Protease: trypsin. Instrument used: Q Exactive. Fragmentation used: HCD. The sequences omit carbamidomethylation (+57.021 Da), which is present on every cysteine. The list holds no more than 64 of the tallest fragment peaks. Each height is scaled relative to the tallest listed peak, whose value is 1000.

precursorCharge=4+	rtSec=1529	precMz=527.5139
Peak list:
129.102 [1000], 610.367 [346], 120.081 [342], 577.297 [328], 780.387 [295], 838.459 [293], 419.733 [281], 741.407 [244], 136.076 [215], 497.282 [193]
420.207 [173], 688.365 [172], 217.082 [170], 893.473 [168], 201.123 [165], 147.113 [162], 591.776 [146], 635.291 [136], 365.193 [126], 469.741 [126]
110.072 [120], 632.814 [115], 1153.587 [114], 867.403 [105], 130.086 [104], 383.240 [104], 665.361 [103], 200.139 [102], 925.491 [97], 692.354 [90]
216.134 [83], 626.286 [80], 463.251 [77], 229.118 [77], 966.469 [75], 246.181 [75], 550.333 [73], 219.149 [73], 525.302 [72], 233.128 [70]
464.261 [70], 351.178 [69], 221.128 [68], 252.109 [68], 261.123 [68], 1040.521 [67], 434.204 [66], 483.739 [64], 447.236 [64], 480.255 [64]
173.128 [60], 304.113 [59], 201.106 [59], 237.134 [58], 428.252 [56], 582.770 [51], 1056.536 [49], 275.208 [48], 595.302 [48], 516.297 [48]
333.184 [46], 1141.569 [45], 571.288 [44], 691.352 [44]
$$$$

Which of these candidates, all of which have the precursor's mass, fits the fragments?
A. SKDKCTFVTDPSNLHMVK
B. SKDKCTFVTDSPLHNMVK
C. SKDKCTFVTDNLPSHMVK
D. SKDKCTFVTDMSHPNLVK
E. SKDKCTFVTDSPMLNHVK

E fits best. The number of matched b and y ions is 14 for A, 17 for B, 14 for C, 13 for D and 20 for E.

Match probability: 99%
Annotation:
mz,ion
110.072,immonium H
120.081,immonium F
129.102,y1-H2O
130.086,y1-NH3
147.113,y1
173.128,int. VT-CO
201.123,int. VT
216.134,b2
217.082,int. TD
221.128,b4-H2O 2+
237.134,int. HV
246.181,y2
252.109,int. NH
304.113,int. TDS
351.178,int. NHV
365.193,int. LNH
383.240,y3
419.733,y7 2+
434.204,b7 2+
463.251,y8 2+
464.261,int. LNHV
480.255,y4-NH3
483.739,b8 2+
497.282,y4
571.288,y10 2+
582.770,b10-H2O 2+
591.776,b10 2+
610.367,y5
626.286,b11-H2O 2+
635.291,b11 2+
692.354,int. PMLNHV
741.407,y6
838.459,y7
867.403,b7
925.491,y8
966.469,b8
1040.521,y9
1141.569,y10